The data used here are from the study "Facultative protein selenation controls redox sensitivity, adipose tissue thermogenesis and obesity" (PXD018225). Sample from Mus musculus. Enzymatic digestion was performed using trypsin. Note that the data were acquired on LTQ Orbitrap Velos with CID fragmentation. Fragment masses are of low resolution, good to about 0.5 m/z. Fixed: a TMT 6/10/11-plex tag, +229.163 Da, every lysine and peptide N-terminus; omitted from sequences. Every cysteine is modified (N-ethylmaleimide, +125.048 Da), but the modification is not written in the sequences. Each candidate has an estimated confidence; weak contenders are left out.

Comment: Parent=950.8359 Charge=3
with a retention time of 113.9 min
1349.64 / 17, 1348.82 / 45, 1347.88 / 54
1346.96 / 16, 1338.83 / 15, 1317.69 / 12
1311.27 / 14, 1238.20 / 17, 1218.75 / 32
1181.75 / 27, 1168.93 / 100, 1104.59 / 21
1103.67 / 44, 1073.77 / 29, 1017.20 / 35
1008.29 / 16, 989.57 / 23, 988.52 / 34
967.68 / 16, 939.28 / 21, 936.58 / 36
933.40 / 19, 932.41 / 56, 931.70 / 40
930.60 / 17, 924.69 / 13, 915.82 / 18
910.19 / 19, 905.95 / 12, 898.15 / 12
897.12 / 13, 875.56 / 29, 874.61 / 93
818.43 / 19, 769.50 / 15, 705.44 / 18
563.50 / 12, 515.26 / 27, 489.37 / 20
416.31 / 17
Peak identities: [(489.37, "y2"), (705.44, "y4"), (818.43, "y5"), (988.52, "y7"), (1103.67, "y8"), (769.50, "y12++"), (905.95, "y15++"), (1168.93, "y19++"), (416.31, "b2"), (515.26, "b3"), (874.61, "b14++"), (932.41, "b15++"), (967.68, "b16++"), (1017.20, "b17++"), (1073.77, "b18++"), (1181.75, "b20++"), (1238.20, "b21++"), (897.12, "y15-H2O++"), (989.57, "y7 isotope"), (1104.59, "y8 isotope")]
Match: GEVPCTVTTASPLDDAVLSELK + a sodium ion in place of a proton (+21.982 Da) (site open) (0.40) / anything else (0.60)
Measured neutral mass: 2849.486 Da